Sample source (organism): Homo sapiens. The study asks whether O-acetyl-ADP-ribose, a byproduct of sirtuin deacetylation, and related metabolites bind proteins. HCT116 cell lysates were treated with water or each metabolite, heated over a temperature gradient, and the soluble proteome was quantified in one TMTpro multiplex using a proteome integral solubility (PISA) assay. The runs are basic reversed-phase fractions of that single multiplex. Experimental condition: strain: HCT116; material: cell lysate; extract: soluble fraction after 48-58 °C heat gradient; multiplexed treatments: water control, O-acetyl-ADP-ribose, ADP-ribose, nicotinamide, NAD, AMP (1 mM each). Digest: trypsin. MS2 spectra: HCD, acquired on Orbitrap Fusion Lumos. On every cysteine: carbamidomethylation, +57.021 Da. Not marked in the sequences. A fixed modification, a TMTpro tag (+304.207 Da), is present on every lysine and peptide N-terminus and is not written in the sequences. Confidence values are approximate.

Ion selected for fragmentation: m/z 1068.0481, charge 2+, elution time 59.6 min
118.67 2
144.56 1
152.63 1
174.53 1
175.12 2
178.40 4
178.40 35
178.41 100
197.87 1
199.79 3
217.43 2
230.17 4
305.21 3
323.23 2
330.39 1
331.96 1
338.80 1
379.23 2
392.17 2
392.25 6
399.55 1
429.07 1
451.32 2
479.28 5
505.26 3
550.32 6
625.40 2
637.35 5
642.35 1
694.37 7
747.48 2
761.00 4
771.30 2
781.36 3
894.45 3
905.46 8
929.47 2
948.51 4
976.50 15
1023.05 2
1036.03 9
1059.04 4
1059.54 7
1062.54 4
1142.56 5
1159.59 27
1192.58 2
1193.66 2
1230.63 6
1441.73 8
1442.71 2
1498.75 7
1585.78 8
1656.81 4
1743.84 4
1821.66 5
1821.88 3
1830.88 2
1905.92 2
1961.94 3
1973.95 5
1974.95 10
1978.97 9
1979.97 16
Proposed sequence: SSASGPNAPPALFELCGR
Chance of being right: 99%
Precursor mass error: +0.7 ppm
Bonds covered: 13 of 17
Protein's organism: Homo sapiens
Stretches of unproven order: P6-N7, P10-A11, F13-E14, C16-G17
Peak annotations:
175.12 → y1
305.21 → cleaved tag
379.23 → int(PPAL)
392.17 → y3
392.25 → b1
479.28 → b2
505.26 → y4
550.32 → b3
637.35 → b4
694.37 → b5
781.36 → y6
894.45 → y7
905.46 → b7
948.51 → a8
976.50 → b8
1059.04 → precursor-H2O++
1059.54 → precursor-NH3++
1062.54 → y9
1142.56 → y10-NH3
1159.59 → y10
1230.63 → y11
1441.73 → y13
1498.75 → y14
1585.78 → y15
1656.81 → y16
1743.84 → y17